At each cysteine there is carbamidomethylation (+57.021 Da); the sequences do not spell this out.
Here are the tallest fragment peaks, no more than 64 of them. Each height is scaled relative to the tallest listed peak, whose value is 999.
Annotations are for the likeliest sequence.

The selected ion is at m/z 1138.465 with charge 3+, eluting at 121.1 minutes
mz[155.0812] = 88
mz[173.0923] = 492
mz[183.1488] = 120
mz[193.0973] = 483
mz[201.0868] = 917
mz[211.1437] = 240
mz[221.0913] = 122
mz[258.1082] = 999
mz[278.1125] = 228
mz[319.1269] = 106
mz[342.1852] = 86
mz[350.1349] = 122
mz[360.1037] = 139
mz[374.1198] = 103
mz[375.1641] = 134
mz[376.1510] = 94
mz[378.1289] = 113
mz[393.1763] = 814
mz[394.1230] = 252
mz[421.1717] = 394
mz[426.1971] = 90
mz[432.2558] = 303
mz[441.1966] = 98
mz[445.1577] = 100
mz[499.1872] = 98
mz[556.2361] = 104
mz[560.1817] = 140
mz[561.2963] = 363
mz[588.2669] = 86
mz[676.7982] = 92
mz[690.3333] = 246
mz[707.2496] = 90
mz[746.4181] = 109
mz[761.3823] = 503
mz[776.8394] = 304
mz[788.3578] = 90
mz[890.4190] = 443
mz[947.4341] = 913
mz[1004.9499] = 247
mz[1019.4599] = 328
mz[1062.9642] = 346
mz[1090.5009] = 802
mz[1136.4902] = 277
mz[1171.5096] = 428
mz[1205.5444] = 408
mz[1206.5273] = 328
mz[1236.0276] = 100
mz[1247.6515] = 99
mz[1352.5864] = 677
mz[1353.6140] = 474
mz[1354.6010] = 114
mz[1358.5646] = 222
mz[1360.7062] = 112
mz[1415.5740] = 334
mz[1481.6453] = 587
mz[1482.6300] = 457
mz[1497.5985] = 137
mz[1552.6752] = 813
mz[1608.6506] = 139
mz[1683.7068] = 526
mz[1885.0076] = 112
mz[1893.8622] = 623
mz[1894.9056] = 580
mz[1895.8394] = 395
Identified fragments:
- y3, 432.2558
- y4, 561.2963
- y5, 690.3333
- y6, 761.3823
- y7, 890.4190
- y8, 1019.4599
- y9, 1090.5009
- y10, 1205.5444
- y11, 1352.5864
- y11++, 676.7982
- y12, 1481.6453
- y13, 1552.6752
- y13++, 776.8394
- y14, 1683.7068
- y16, 1893.8622
- y16++, 947.4341
- y17++, 1004.9499
- y20++, 1171.5096
- y21++, 1236.0276
- y24++, 1415.5740
- b2, 201.0868
- b3, 258.1082
- b4, 421.1717
- a2, 173.0923
- a4, 393.1763
- PL-CO internal, 183.1488
- GY-CO internal, 193.0973
- PL internal, 211.1437
- GY internal, 221.0913
- PLM internal, 342.1852
- EGY internal, 350.1349
- DDE internal, 360.1037
- DEE internal, 374.1198
- FDD internal, 378.1289
- YDD internal, 394.1230
- DDPL internal, 441.1966
- DEEA internal, 445.1577
Proposed peptide: AEGYYDDEEAFDDPLMAEFDAEEAEERKE (99%)
Modifications: none
Theoretical neutral mass: 3412.3725 Da
Protein: Sec-independent protein translocase protein TatC (tatC, Q5LQ15)
Protein's organism: Ruegeria pomeroyi
Precursor neutral mass: 3412.373 Da

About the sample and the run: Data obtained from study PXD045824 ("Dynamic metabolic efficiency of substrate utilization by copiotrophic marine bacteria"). The study covers Alteromonas macleodii and Ruegeria pomeroyi DSS-3. The sample: strain: DSS-3; material: cells; medium: acetate. Digestion of the proteins employed trypsin. Instrument: Orbitrap Fusion.